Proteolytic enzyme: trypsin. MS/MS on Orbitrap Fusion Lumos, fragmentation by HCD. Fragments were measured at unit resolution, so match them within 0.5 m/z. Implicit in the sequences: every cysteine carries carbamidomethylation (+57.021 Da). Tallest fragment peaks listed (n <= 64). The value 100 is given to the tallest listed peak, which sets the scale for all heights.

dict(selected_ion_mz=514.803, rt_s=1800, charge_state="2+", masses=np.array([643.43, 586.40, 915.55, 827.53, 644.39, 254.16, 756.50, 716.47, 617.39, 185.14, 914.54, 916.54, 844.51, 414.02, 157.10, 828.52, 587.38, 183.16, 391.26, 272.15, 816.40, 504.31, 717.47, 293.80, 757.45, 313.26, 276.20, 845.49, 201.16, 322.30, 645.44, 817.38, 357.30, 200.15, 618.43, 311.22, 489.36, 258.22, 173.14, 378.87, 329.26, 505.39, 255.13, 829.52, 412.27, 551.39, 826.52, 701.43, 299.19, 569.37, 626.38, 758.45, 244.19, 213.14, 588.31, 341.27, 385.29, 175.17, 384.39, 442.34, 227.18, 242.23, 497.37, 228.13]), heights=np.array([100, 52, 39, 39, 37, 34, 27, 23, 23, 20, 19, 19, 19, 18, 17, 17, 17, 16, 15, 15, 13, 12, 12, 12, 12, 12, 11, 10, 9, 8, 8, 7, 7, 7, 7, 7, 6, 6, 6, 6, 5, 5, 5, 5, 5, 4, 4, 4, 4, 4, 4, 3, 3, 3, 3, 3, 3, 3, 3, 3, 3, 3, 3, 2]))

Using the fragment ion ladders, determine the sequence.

Neutral mass 1027.591 Da (precursor m/z 514.803, 2+).

The y series is read from the C-terminus and starts from water plus a proton (19.018):
y2 276.20: +257.18 = a gap, perhaps A + W, or C(+57.02) + P, or E + K/Q, or R + T
y3 391.26: +115.06 = D
y4 504.31: +113.05 = L/I
y5 617.39: +113.08 = L/I
y6 716.47: +99.08 = V
y7 844.51: +128.04 = K/Q
y8 915.55: +71.04 = A
Remainder from the last y ion to MH+: 113.05 = L/I

b series from the N-terminal end, starting value H+ (1.007):
b2 185.14: +184.13 = a gap, perhaps A + L/I, or P + S
b3 313.26: +128.12 = K/Q
b4 412.27: +99.01 = V

Together the steps give LA(K/Q)VLLD[gap 257.18], with each open stretch written as its mass. L = Leu or Ile.

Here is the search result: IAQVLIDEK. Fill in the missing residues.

257.18: EK, 257.138 by calculation
Its calculated mass is 1027.591 Da, and the precursor gives 1027.591.

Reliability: 0.99
Assignments:
ion	m/z
a2	157.10
b2	185.14
y2-H2O	258.22
y2	276.20
b3	313.26
y3	391.26
b4	412.27
a5	497.37
y4	504.31
y4 13C	505.39
y5	617.39
y5 13C	618.43
y6	716.47
y6 13C	717.47
y7-H2O	826.52
y7-NH3	827.53
y7-NH3 13C	828.52
y7	844.51
y7 13C	845.49
y8	915.55
y8 13C	916.54